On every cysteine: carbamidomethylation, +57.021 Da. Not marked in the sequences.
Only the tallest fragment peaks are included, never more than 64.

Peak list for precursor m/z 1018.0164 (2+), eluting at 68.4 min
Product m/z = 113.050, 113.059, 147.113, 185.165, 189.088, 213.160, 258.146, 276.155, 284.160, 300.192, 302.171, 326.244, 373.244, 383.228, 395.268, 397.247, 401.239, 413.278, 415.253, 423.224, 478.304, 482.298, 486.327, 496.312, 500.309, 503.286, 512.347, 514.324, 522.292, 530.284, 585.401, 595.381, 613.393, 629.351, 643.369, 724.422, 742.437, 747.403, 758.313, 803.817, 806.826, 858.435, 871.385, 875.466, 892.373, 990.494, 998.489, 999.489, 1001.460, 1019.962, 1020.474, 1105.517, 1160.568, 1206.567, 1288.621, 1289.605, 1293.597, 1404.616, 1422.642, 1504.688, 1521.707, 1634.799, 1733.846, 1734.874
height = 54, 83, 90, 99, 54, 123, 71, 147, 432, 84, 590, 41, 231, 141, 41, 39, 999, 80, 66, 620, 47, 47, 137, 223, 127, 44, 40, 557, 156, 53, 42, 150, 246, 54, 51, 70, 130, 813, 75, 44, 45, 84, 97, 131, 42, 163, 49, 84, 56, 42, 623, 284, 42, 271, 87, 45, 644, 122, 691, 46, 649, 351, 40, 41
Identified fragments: y1 (147.11), LV-CO internal (185.17), b2 (189.09), LV internal (213.16), y2-H2O (258.15), y2 (276.16), b3-H2O (284.16), SLV internal (300.19), b3 (302.17), LVI internal (326.24), a4 (373.24), b4-H2O (383.23), b4 (401.24), SLVI internal (413.28), y3 (423.22), a5 (486.33), b5-H2O (496.31), b5 (514.32), y4 (522.29), a6 (585.40), b6-H2O (595.38), b6 (613.39), b7-H2O (724.42), b7 (742.44), y6 (747.40), y7-NH3 (858.44), y7 (875.47), y8 (990.49), y9 (1105.52), b11 (1160.57), y10 (1206.57), b12 (1288.62), y11 (1293.60), y12 (1422.64), y13-NH3 (1504.69), y13 (1521.71), y14 (1634.80), y15 (1733.85)
Sequence: TSLVIVESTDDQPQVFEK [99%]
Modifications: none; Elemental formula: C89H143N21O33; Theoretical neutral mass: 2034.0157 Da; Mass error: +1.2 ppm; Measured neutral mass: 2034.018 Da; Order not shown by the fragments: T1-S2, P13-Q14

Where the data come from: The sample derives from Rattus norvegicus. Sample details: strain: Sprague-Dawley; material: primary hippocampal neurons; extract: streptavidin pull-down of biotinylated proteins. Proteins were cut into peptides with trypsin. Fragmented by HCD.